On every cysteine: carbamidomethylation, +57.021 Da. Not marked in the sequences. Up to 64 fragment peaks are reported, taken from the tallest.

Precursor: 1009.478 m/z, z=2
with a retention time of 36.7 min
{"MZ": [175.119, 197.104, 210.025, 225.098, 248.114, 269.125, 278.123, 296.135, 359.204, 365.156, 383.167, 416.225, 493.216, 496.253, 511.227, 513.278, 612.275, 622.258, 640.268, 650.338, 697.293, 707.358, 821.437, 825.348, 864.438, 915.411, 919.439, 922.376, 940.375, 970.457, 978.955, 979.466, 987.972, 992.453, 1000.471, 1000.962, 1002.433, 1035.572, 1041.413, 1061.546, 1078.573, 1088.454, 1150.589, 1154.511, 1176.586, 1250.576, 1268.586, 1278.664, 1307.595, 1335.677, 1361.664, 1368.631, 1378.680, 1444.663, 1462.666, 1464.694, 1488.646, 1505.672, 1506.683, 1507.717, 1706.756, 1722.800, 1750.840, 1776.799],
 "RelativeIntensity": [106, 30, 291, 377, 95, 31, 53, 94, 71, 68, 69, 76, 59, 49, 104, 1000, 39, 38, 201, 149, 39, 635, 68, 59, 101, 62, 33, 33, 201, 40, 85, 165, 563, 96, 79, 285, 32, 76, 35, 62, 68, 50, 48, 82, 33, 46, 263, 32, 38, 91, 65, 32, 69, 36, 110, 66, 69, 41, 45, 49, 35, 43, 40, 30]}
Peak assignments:
mz,ion
175.119,y1
359.204,y3
416.225,y4
513.278,y5
650.338,y6
707.358,y7
864.438,y8
1078.573,y10
1378.680,y13
1507.717,y14
1722.800,y16
225.098,b2
296.135,b3
383.167,b4
511.227,b5
640.268,b6
697.293,b7
825.348,b8
940.375,b9
1041.413,b10
1154.511,b11
1505.672,b14
496.253,y5-NH3
1061.546,y10-NH3
1361.664,y13-NH3
278.123,b3-H2O
365.156,b4-H2O
493.216,b5-H2O
622.258,b6-H2O
1488.646,b14-NH3
197.104,a2
612.275,a6
1000.471,precursor-H2O^2
1000.962,precursor-NH3^2
1506.683,b14 M+1
Top hit: HSASQEGQDTIR[+0.9840]GHPGPSR, probability 0.90
PTMs: citrullination on R12 | Calculated mass: 2016.9362 Da | Share of listed intensity explained: 64% | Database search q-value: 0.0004 | Precursor neutral mass: 2016.941 Da | Order not shown by the fragments: H1-S2, P17-S18

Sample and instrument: Taxon: Homo sapiens. Sample details: material: reconstructed human epidermis; treatment: phthalic anhydride (13C). enzyme=trypsin. Spectrometer: Q Exactive HF.